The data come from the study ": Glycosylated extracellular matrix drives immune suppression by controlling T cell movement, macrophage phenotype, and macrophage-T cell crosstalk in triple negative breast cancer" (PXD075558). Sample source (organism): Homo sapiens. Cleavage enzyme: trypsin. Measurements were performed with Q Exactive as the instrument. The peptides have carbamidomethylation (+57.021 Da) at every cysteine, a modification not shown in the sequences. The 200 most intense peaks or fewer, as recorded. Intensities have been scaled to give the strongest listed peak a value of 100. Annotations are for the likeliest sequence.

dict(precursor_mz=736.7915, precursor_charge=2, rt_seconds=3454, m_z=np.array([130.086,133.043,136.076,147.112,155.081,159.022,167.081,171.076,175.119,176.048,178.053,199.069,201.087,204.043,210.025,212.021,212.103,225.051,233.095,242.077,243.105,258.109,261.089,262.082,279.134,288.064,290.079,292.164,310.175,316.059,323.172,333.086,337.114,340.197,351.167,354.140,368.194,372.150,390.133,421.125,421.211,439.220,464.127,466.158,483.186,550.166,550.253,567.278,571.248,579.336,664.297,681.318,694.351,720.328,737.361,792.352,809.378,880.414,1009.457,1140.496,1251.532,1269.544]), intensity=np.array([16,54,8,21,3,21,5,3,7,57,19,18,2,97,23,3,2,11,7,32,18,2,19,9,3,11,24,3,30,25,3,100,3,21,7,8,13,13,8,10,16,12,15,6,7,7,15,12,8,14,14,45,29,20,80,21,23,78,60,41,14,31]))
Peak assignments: 147.11 [y1] | 310.18 [y2] | 439.22 [y3] | 567.28 [y4] | 681.32 [y5] | 809.38 [y6] | 880.41 [y7] | 1009.46 [y8] | 1140.50 [y9] | 1269.54 [y10] | 204.04 [b1] | 333.09 [b2] | 464.13 [b3] | 130.09 [y1-NH3] | 292.16 [y2-H2O] | 421.21 [y3-H2O] | 550.25 [y4-NH3] | 664.30 [y5-NH3] | 792.35 [y6-NH3] | 1251.53 [y10-H2O] | 176.05 [a1] | 201.09 [internal EA] | 233.10 [internal EM-CO] | 258.11 [internal QE] | 261.09 [internal EM] | 354.14 [internal NQE-H2O] | 372.15 [internal NQE] | 390.13 [internal EME] | 133.04 [imm(C(cam))] | 136.08 [imm(Y)]
Possible peptides:
1. (+43.01)-CEMEAQNQEYK 90%
Calculated mass: 1471.5708 Da | Error: -1.6 ppm | Explained intensity: 64% | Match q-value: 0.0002 | Taxon: Homo sapiens | Residues the ladder does not order: none